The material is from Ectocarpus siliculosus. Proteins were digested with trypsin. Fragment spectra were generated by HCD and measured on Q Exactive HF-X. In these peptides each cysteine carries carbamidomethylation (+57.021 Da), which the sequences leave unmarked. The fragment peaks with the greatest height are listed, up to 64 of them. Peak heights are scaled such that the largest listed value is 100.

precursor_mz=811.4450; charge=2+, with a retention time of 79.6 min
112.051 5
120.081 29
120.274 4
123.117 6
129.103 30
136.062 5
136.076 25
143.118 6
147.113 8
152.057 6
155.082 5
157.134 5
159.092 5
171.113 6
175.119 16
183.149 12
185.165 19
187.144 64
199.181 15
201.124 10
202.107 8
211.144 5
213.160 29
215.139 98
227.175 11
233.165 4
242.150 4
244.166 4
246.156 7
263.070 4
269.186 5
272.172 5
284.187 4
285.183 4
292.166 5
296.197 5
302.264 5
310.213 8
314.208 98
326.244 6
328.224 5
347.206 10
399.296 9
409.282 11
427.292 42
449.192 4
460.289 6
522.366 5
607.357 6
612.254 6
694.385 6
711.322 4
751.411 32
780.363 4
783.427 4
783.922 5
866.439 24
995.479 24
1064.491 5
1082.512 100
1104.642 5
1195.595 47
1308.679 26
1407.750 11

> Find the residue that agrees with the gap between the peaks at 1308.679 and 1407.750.
Taking the difference yields 99.071, in agreement with valine (V), residue mass 99.068.

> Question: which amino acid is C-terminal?
R (arginine).

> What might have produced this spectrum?
TIVLISEDGSFLTAR (99%)

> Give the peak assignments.
y10: 1082.512
b2: 215.139
b3: 314.208
a2: 187.144
y11: 1195.595
b4: 427.292
y7: 751.411
imm. F: 120.081
int(IV): 213.160
y12: 1308.679
y8: 866.439
y9: 995.479
int(IV-CO): 185.165
y1: 175.119
int(LI-CO): 199.181
b4-H2O: 409.282
int(LI): 227.175
y13: 1407.750
int(IS): 201.124
y3: 347.206
a4: 399.296
y2: 246.156
y5: 607.357
int(IVL): 326.244
y6: 694.385
y4: 460.289
b5-H2O: 522.366
b3-H2O: 296.197

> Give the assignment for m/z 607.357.
The ion y5 accounts for m/z 607.357: the last 5 residues (FLTAR), charge 1+.